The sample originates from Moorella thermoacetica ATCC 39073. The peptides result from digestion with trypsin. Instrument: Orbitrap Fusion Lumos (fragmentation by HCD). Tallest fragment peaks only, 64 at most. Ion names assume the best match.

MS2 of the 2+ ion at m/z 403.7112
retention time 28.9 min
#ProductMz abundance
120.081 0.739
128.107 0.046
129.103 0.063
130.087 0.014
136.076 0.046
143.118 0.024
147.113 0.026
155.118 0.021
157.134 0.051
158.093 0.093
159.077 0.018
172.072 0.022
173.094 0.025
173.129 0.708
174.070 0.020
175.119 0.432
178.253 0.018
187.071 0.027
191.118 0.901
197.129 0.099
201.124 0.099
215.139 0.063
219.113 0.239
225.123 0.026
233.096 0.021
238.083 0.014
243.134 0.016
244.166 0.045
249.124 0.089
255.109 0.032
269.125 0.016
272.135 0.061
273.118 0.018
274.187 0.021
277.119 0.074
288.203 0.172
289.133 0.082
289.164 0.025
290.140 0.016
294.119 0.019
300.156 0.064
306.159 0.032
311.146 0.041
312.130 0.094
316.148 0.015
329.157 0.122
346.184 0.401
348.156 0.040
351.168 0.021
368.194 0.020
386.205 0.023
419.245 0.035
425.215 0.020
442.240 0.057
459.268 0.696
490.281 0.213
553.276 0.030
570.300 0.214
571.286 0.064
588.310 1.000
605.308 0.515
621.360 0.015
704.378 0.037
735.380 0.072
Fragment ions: 175.119 y1 +R; 289.164 y2 +N; 346.184 y3 +G; 459.268 y4 +I; 588.310 y5 +E; 735.380 y6 +F; 368.194 y6(2+); 219.113 b2 +AF; 348.156 b3 +E; 158.093 y1-NH3; 272.135 y2-NH3; 329.157 y3-NH3; 442.240 y4-NH3; 570.300 y5-H2O; 571.286 y5-NH3; 191.118 a2; 172.072 internal GN; 215.139 internal EI-CO; 225.123 internal EI-H2O; 243.134 internal EI; 249.124 internal FE-CO; 277.119 internal FE; 300.156 internal EIG; 120.081 F immonium
Interpretation: AFEIGNR [very high]
Mods: none | Molecular formula: C35H55N11O11 | Share of listed intensity explained: 66% | Backbone bonds with an ion: 6 of 6 | Stretches of unproven order: none
Likely co-fragmented peptide: TVDALMR, charge 2, m/z 403.22; its peaks: 201.124 b2; 306.159 y2; 419.245 y3; 490.281 y4; 605.308 y5; 704.378 y6